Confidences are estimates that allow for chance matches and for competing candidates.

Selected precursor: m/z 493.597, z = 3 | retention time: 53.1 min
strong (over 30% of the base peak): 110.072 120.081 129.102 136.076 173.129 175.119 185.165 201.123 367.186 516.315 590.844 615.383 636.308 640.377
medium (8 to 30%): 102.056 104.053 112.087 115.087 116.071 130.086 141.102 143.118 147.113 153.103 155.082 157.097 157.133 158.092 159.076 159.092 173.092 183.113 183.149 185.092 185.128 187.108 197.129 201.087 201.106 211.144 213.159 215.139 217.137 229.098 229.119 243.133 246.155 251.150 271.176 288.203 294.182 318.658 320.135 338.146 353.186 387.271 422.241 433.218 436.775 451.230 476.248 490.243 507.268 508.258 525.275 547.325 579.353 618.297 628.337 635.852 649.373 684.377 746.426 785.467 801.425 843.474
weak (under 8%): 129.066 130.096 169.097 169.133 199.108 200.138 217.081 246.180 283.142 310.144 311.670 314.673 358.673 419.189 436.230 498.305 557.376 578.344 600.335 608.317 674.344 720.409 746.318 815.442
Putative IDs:
1. EAHLGQPMVEVLR [99%]
Chemical formula: C64H107N19O19S | Monoisotopic mass: 1477.7711 Da | Backbone bonds with an ion: 10 of 12 | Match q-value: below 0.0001 | From protein: histidine kinase (MXAN_6971, Q1CWY7) | Precursor neutral mass: 1477.769 Da
Identified fragments: 175.119 y1; 288.203 y2; 387.271 y3; 516.315 y4; 615.383 y5; 746.426 y6; 843.474 y7; 422.241 y7 2+; 201.087 b2; 338.146 b3; 451.230 b4; 636.308 b6; 318.658 b6 2+; 367.186 b7 2+; 158.092 y1-NH3; 271.176 y2-NH3; 498.305 y4-H2O; 320.135 b3-H2O; 433.218 b4-H2O; 490.243 b5-H2O; 618.297 b6-H2O; 310.144 b6-NH3 2+; 358.673 b7-NH3 2+; 102.056 a1; 173.092 a2; 608.317 a6; 185.165 int(VL-CO); 201.106 int(PM-CO); 201.123 int(VE-CO); 213.159 int(VL); 229.098 int(PM); 229.119 int(VE); 251.150 int(HL); 283.142 int(GQP); 436.230 int(HLGQ); 104.053 immonium M; 110.072 immonium H; 112.087 immonium R-NH3

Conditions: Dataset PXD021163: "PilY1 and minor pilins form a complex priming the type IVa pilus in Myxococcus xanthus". The material is from Myxococcus xanthus DK 1622. The sample: strain: DK1622 derivative. Digestion enzyme: trypsin. Instrument = Q Exactive.